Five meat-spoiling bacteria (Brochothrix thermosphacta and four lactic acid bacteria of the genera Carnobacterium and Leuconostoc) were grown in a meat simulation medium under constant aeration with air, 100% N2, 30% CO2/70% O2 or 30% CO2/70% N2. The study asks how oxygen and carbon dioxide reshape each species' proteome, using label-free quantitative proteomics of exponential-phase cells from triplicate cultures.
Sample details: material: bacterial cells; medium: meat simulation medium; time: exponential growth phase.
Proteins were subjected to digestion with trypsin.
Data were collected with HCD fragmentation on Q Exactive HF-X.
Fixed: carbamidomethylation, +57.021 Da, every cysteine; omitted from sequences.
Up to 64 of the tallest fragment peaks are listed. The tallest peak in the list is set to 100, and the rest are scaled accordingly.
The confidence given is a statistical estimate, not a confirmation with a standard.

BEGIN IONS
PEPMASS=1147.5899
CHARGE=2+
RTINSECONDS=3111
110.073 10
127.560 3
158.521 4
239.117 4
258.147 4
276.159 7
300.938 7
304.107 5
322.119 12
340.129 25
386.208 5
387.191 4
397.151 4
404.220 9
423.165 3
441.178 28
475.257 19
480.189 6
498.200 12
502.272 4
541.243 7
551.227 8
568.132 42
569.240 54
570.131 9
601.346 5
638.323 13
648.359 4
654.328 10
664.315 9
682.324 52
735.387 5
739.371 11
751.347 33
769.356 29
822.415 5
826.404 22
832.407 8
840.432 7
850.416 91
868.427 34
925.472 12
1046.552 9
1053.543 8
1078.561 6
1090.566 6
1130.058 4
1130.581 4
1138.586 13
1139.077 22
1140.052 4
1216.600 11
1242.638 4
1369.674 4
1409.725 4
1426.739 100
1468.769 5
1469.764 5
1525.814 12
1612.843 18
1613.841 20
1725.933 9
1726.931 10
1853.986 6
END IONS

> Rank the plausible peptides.
DSHTGALSVPIYQVSTYAQEK - 99%

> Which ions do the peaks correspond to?
110.073 immonium H; 239.117 HT internal; 258.147 y2-H2O; 276.159 y2; 322.119 b3-H2O; 340.129 b3; 386.208 y3-H2O; 387.191 y3-NH3; 404.220 y3; 423.165 b4-H2O; 441.178 b4; 475.257 y4; 480.189 b5-H2O; 498.200 b5; 502.272 PIYQ internal; 541.243 a6; 551.227 b6-H2O; 569.240 b6; 601.346 PIYQV internal; 638.323 y5; 654.328 a7; 664.315 b7-H2O; 682.324 b7; 739.371 y6; 751.347 b8-H2O; 769.356 b8; 826.404 y7; 840.432 a9; 850.416 b9-H2O; 868.427 b9; 925.472 y8; 1046.552 y19²⁺; 1053.543 y9; 1078.561 b11; 1138.586 precursor-H2O²⁺; 1139.077 precursor-NH3²⁺; 1216.600 y10; 1426.739 y12; 1468.769 b14; 1469.764 b14 13C; 1525.814 y13; 1612.843 y14; 1613.841 y14 13C; 1725.933 y15; 1726.931 y15 13C; 1853.986 y17

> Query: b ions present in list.
b3, b4, b5, b6, b7, b8, b9, b11 and b14.